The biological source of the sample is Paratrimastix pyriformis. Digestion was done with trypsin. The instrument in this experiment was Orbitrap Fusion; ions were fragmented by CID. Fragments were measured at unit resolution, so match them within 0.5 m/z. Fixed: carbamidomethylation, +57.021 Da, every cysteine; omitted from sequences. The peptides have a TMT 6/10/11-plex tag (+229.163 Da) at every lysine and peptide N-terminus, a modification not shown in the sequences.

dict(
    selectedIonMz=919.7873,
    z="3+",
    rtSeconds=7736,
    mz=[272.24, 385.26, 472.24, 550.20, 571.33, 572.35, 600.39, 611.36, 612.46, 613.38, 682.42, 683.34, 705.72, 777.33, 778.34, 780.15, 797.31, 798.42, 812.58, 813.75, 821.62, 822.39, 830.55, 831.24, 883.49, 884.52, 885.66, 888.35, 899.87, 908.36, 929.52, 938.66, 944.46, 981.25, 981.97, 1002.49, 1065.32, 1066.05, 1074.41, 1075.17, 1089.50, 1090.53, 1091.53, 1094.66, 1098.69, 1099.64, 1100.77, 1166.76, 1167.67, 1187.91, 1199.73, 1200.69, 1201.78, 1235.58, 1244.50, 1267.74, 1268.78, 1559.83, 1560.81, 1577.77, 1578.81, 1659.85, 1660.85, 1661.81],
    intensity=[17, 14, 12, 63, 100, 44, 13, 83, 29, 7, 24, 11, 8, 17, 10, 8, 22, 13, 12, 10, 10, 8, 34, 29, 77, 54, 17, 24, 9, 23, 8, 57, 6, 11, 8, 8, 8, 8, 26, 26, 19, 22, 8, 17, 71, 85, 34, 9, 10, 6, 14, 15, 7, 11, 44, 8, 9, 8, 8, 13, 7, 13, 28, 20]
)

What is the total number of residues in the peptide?
Its length is 24 residues.

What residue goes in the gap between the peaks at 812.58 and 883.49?
Gap: 70.91 | Match: alanine (A) | Residue mass: 71.04

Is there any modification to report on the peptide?
None to report.

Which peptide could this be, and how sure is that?
ELVPGSAPGETCMTPGFDAPELPR
Match confidence: 99%

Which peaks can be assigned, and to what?
272.24 is y_2 | 385.26 is y_3 | 611.36 is y_5 | 682.42 is y_6 | 797.31 is y_7 | 944.46 is y_8 | 1098.69 is y_10 | 550.20 is y_10²⁺ | 1199.73 is y_11 | 600.39 is y_11²⁺ | 472.24 is b_2 | 571.33 is b_3 | 812.58 is b_6 | 883.49 is b_7 | 1166.76 is b_10 | 1267.74 is b_11 | 780.15 is b_13²⁺ | 1659.85 is b_14 | 830.55 is b_14²⁺ | 981.25 is b_17²⁺ | 1074.41 is b_19²⁺ | 821.62 is b_14-H2O²⁺ | 572.35 is b_3 13C | 612.46 is y_5 13C | 683.34 is y_6 13C | 798.42 is y_7 13C | 884.52 is b_7 13C

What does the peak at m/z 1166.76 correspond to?
The peak at m/z 1166.76 comes from b_10, that is, the first 10 residues (ELVPGSAPGE), charge 1+.

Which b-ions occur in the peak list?
b2, b3, b6, b7, b10, b11, b13, b14, b17 and b19.

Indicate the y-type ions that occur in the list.
y2, y3, y5, y6, y7, y8, y10 and y11.